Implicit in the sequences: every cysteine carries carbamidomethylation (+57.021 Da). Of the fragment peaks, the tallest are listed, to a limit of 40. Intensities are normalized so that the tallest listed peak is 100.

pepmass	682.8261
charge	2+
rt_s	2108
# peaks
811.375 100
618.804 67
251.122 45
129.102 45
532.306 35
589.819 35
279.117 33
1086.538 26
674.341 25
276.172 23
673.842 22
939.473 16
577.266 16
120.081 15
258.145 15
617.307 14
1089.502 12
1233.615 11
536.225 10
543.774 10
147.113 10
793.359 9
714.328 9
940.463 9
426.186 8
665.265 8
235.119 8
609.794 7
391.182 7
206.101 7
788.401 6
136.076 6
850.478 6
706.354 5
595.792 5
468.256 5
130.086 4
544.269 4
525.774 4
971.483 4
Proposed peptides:
#1 MFFKPHWDEK, 99%
Modifications: none; Calculated monoisotopic mass: 1363.6383 Da; Backbone bonds with an ion: 9 of 9; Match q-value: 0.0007; Taxon: Mus musculus; Observed mass: 1363.638 Da; Cleavage: one end was not made by the enzyme; Order not shown by the fragments: none
Ion assignments: F immonium 120.081, y1-H2O 129.102, y1-NH3 130.086, y1 147.113, int(PH) 235.119, a2 251.122, y2-H2O 258.145, int(FK) 276.172, b2 279.117, y3 391.182, b3 426.186, int(PHWD) 536.225, y8 2+ 543.774, y4 577.266, y9 2+ 617.307, y5 714.328, b6 788.401, y6-H2O 793.359, y6 811.375, y7 939.473, y8 1086.538, b8 1089.502, y9 1233.615

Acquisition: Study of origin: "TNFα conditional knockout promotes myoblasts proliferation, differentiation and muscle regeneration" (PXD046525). Species of origin: Mus musculus. Sample details: material: primary myoblasts; genotype: floxed control (Tnf flox); time: 2 days differentiation; extract: nuclear protein fraction. enzyme=trypsin. The instrument was Orbitrap Exploris 480, and the fragmentation method was HCD.